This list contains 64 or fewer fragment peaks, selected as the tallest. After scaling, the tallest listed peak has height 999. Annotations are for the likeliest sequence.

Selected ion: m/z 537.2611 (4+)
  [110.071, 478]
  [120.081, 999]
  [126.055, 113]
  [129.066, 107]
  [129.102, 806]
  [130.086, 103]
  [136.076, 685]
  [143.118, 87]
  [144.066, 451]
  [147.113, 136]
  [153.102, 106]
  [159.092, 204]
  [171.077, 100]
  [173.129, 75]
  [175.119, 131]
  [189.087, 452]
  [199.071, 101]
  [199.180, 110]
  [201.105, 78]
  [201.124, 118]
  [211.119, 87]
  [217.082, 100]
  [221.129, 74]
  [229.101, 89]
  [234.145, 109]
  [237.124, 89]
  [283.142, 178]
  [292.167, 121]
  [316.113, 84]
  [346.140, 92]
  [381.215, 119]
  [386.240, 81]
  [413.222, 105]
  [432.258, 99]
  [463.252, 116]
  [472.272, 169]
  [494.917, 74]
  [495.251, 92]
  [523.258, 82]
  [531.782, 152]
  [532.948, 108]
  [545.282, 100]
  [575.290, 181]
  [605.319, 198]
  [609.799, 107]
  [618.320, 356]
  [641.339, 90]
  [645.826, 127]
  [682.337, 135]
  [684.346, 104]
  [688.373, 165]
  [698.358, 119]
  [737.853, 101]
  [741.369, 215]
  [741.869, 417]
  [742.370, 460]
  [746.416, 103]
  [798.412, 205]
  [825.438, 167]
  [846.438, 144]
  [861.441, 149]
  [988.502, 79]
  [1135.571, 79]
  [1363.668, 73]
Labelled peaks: {"y1": 147.113, "y2": 234.145, "y3": 381.215, "y5": 575.290, "y6": 688.373, "y7": 825.438, "y7^2+": 413.222, "y8": 988.502, "y9": 1135.571, "y11": 1363.668, "y11^2+": 682.337, "b2": 217.082, "y1-H2O": 129.102, "y1-NH3": 130.086, "y12-NH3^2+": 737.853, "b2-H2O": 199.071, "b3-H2O": 346.140, "a2": 189.087, "Imm-H": 110.071, "Imm-F": 120.081, "Imm-Y": 136.076}
Proposed peptide: DTFYKQPMFYHLGHFSK 99%
Modifications: none
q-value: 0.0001
Protein: Lysosomal acid glucosylceramidase (GBA1, P04062)
Location: 448-464
Observed mass: 2145.015 Da
Residues the ladder does not order: D1-T2, F3-Q6, P7-M8, G13-H14
Further peaks fit a co-eluting peptide: ARPFPDGLAEDIDKGEVSAR [z=4] - y1 175.119, y4 432.258, y6 618.320, b6 684.346, b7 741.369, y7 746.416, y8 861.441

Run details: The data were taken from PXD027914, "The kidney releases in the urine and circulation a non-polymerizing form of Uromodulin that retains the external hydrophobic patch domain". Taxon: Homo sapiens. Experimental condition: material: urine; method: Orbitrap Exploris 480, FAIMS 3 compensation voltages, 180 min gradient. The proteins had been digested by trypsin. Dissociation method: HCD.